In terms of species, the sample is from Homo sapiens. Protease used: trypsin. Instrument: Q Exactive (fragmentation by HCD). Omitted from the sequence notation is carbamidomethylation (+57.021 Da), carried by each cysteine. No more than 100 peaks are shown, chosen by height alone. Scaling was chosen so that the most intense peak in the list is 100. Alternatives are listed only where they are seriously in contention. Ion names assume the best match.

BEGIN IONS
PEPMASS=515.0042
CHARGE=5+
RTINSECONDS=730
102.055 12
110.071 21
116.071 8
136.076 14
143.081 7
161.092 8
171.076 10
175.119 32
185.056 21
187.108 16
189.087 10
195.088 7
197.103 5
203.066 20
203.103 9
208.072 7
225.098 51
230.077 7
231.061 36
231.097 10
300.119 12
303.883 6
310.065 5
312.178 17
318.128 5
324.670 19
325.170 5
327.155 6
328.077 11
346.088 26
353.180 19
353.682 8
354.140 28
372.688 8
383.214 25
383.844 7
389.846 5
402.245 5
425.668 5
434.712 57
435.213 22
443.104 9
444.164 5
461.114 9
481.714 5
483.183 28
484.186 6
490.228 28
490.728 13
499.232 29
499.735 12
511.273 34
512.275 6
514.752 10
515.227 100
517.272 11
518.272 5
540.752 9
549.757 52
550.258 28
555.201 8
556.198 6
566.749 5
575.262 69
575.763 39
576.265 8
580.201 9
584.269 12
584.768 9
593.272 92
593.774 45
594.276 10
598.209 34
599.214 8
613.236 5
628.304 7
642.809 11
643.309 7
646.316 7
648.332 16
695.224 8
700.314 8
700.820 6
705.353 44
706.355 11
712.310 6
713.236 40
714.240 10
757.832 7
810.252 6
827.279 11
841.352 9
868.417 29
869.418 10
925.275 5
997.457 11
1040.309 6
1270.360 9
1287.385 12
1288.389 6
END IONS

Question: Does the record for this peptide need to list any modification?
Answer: No, nothing to report.

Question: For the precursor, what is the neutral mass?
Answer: The value is 2569.985 Da, the product of (m/z − 1.00728) and 5.

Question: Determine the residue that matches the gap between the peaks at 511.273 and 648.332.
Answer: The spacing comes out at 137.059. That corresponds to histidine (H), residue mass 137.059.

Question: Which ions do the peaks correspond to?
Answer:
mz,ion
102.055,imm(E)
110.071,imm(H)
136.076,imm(Y)
161.092,ST-CO internal
171.076,ST-H2O internal
175.119,y1
187.108,VS internal
189.087,ST internal
195.088,GH internal
197.103,a2
203.066,DD-CO internal
203.103,TE-CO internal
225.098,b2
230.077,DN internal
231.061,DD internal
231.097,TE internal
300.119,STE-H2O internal
312.178,y2
318.128,STE internal
324.670,y5(2+)
325.170,y5(2+) iso1
346.088,DDD internal
353.180,y6(2+)
353.682,y6(2+) iso1
354.140,b3
383.214,y3
434.712,y7(2+)
435.213,y7(2+) iso1
461.114,DDDD internal
483.183,b4
484.186,b4 iso1
490.228,y8-H2O(2+)
490.728,y8-H2O(2+) iso1
499.232,y8(2+)
499.735,y8(2+) iso1
511.273,y4
512.275,y4 iso1
540.752,y9-H2O(2+)
549.757,y9(2+)
550.258,y9(2+) iso1
580.201,b5-H2O
584.269,y10-H2O(2+)
584.768,y10-H2O(2+) iso1
593.272,y10(2+)
593.774,y10(2+) iso1
594.276,y10(2+) iso2
598.209,b5
599.214,b5 iso1
642.809,y11(2+)
643.309,y11(2+) iso1
648.332,y5
695.224,b6-H2O
700.314,y12(2+)
700.820,y12(2+) iso1
705.353,y6
706.355,y6 iso1
713.236,b6
714.240,b6 iso1
757.832,y13(2+)
810.252,b7-NH3
827.279,b7
868.417,y7
869.418,y7 iso1
925.275,b8-NH3
997.457,y8
1040.309,b9-NH3
1270.360,b11-NH3
1287.385,b11
1288.389,b11 iso1

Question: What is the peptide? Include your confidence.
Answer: SHEEDDNDDDDVSTEYGHQAHR
Certainty: 99%

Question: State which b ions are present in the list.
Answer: b2, b3, b4, b5, b6, b7 and b11.

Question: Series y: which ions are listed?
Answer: y1, y2, y3, y4, y5, y6, y7, y8, y9, y10, y11, y12 and y13.